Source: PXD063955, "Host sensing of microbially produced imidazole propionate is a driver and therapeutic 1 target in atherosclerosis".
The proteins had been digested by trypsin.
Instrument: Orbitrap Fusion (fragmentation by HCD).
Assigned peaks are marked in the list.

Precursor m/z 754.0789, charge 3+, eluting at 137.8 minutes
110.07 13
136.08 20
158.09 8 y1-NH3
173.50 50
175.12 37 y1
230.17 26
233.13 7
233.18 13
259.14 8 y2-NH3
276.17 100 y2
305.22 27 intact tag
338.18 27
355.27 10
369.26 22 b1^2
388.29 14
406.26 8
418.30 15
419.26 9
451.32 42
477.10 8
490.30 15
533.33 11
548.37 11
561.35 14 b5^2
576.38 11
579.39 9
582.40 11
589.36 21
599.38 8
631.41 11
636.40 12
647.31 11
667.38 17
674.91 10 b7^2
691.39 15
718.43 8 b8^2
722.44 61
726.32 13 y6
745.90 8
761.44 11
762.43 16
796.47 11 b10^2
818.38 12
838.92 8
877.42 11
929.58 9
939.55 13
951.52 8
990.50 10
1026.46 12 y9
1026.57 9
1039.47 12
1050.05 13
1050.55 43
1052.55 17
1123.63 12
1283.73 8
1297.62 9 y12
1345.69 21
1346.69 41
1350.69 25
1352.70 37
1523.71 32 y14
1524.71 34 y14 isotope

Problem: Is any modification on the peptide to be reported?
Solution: Yes, this peptide carries a TMTpro tag on the N-terminus and a TMTpro tag on K1.

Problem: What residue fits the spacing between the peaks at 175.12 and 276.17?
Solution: Peak-to-peak difference 101.05; matches threonine (T), residue mass 101.05.

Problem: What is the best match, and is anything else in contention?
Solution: (+304.21)-K(+304.21)PEGTINSVGFMDTR
P(correct): 0.99
Looks chimeric with: (+304.21)-IDSAATSTYEVGNPPDYR (3+, m/z 754.04): y2 338.18, b2 533.33, y5 647.31, b4 691.39, b5 762.43, y7 818.38